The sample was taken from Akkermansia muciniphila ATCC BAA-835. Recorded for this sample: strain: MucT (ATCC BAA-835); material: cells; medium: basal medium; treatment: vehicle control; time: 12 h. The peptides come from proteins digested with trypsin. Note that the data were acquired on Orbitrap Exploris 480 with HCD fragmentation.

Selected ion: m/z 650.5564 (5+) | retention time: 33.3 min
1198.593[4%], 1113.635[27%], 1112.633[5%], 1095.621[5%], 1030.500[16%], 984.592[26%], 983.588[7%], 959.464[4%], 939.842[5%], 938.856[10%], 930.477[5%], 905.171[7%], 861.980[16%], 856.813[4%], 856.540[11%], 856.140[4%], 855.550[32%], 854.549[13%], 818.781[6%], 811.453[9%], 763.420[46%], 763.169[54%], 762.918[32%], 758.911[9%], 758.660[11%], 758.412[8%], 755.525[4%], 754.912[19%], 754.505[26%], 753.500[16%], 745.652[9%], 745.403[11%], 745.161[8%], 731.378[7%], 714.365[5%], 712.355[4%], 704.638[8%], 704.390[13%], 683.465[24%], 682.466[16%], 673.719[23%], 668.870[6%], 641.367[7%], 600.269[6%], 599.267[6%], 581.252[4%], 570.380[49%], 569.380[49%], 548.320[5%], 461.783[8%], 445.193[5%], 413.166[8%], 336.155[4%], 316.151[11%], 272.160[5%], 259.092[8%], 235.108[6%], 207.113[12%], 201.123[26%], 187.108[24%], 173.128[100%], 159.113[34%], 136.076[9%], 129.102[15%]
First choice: SIAYTFLYRDPAKTLTAAEVDAAHQRVLK - 0.90
Elemental formula: C147H234N40O43
Share of listed intensity explained: 29%
Source protein: Phenylalanine--tRNA ligase beta subunit (pheT, B2UP38)
Location: 799-827
Protein's organism: Akkermansia muciniphila
Observed mass: 3247.746 Da
Order taken from the database: S1-I2, L7-D10, A12-K13, A18-D21, A22-K29
Fragment assignments: y_1-H2O at 129.10, Imm-Y at 136.08, a_2 at 173.13, b_2 at 201.12, b_3 at 272.16, AYT internal at 336.16, y_8++ at 461.78, y_18+++ at 641.37, y_12++ at 668.87, y_19+++ at 673.72, y_13++ at 704.39, y_14++ at 754.91, y_15++ at 811.45, y_23+++ at 856.14, y_16++ at 861.98, y_24+++ at 905.17, y_25+++ at 938.86
Looks chimeric with: SVEETALPLLAR (2+, m/z 649.87): b_2 at 187.11, b_3 at 316.15, b_4 at 445.19, y_5 at 569.38, y_7 at 753.50, y_8 at 854.55, y_9 at 983.59, y_10 at 1112.63